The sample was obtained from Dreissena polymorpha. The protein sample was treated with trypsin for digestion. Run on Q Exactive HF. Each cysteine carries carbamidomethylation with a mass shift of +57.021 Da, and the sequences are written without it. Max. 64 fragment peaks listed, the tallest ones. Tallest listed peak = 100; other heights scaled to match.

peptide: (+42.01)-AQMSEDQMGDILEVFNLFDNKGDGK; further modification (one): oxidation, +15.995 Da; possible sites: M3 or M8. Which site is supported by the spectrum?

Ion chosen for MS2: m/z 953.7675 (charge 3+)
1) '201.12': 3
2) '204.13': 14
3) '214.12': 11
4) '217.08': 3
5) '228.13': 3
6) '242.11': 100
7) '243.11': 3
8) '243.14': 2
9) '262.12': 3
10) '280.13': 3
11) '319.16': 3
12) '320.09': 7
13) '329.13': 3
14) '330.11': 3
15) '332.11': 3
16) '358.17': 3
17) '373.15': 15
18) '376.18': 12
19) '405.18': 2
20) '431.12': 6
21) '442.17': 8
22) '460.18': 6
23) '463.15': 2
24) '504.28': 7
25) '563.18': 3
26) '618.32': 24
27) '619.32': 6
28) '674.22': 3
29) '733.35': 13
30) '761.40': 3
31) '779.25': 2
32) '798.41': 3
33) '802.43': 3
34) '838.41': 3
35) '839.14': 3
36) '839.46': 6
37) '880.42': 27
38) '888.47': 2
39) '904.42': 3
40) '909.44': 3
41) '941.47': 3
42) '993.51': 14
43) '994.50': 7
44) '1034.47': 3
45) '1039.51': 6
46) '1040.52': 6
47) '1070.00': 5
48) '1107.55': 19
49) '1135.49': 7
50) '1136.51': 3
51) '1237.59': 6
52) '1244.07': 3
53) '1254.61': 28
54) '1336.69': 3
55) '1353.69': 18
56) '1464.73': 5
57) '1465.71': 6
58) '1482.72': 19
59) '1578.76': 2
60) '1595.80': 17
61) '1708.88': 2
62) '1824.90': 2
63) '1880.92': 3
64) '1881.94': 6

Localized to M8: (+42.01)-AQMSEDQM(+15.99)GDILEVFNLFDNKGDGK. The observation of b3 at 373.15 and y22^2+ at 1244.07 is consistent with M8 and inconsistent with M3.

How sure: confident
Identified fragments:
  204.13 y2
  214.12 a2
  217.08 internal SE
  228.13 internal NL
  242.11 b2
  262.12 internal FN
  319.16 y3
  320.09 internal M(+15.99)GD
  332.11 internal SED
  358.17 y4-18
  373.15 b3
  376.18 y4
  442.17 b4-18
  463.15 internal MSED
  504.28 y5
  618.32 y6
  733.35 y7
  798.41 y14^2+
  880.42 y8
  993.51 y9
  1070.00 y19-17^2+
  1107.55 y10
  1237.59 y11-17
  1244.07 y22^2+
  1254.61 y11
  1353.69 y12
  1464.73 y13-18
  1465.71 y13-17
  1482.72 y13
  1578.76 y14-17
  1595.80 y14
  1708.88 y15
  1880.92 y17